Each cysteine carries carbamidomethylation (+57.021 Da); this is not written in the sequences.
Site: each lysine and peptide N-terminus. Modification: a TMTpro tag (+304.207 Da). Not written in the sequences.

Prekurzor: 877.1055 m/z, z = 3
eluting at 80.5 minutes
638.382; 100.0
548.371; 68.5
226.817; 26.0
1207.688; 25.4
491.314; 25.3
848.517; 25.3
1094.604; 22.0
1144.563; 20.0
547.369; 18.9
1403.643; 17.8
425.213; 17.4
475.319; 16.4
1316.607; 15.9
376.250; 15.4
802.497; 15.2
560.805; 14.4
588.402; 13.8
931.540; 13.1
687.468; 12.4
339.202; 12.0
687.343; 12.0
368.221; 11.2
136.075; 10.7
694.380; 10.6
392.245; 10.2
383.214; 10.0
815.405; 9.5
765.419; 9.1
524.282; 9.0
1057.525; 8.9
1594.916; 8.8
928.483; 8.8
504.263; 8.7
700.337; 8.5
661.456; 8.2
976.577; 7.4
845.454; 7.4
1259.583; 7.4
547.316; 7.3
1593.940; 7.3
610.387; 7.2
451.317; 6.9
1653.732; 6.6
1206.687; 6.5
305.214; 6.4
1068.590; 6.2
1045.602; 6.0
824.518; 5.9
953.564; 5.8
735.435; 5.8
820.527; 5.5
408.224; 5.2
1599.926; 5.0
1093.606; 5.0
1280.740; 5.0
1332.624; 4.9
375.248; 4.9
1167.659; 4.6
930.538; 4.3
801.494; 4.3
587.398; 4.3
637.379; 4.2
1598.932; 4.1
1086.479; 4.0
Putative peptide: AGNFAQNLIFVDSM[+15.9949]TPANQDR
Match probability: 0.90
Formula: C107[13C]7H178N30[15N]2O37S | Error: +0.8 ppm | Matched intensity: 8% | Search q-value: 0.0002 | Taxon: Bdellovibrio bacteriovorus | Observed mass: 2628.295 Da
Peaks accounted for: 376.250 = b1; 694.380 = b4; 765.419 = b5; 700.337 = y6; 547.316 = b3; 305.214 = whole tag; 1086.479 = y10-CH4SO

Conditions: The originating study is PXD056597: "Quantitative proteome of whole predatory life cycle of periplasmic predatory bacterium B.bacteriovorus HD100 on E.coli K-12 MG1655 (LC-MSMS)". Biological source: Bdellovibrio bacteriovorus HD100. Experimental condition: strain: HD100 and K-12 MG1655; material: cell pellet; genotype: wild type; medium: Ca/HEPES buffer. Digestion was done with trypsin. Recorded on Orbitrap Fusion Lumos.